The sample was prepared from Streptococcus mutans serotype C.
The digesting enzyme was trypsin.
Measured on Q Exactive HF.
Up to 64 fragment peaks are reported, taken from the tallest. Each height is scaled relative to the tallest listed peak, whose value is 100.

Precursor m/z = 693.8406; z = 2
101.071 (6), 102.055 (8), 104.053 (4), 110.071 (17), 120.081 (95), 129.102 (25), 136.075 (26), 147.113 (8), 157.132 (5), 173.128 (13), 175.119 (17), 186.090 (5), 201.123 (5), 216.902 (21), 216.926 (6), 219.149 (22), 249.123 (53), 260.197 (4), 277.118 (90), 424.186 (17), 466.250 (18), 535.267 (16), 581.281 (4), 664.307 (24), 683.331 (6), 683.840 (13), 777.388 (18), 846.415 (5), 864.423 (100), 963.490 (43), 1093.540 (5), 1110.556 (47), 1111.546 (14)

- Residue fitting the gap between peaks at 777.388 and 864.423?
  The gap is 87.035, which matches serine (S), residue mass 87.032.

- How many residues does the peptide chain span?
  11 amino acid residues.

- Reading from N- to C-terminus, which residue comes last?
  R, arginine.

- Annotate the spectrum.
  immonium Q 101.07
immonium E 102.06
immonium M 104.05
immonium F 120.08
internal SL-CO 173.13
y(1)+ 175.12
internal SL 201.12
a(2)+ 249.12
b(2)+ 277.12
b(3)+ 424.19
y(4)+ 535.27
y(5)+ 664.31
y(6)+ 777.39
y(7)-H2O+ 846.42
y(7)+ 864.42
y(8)+ 963.49
y(9)-NH3+ 1093.54
y(9)+ 1110.56

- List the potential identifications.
  FEFVSLETMQR - almost certain, 99%

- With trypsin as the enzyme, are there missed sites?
  No missed sites.

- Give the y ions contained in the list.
  y1, y4, y5, y6, y7, y8 and y9.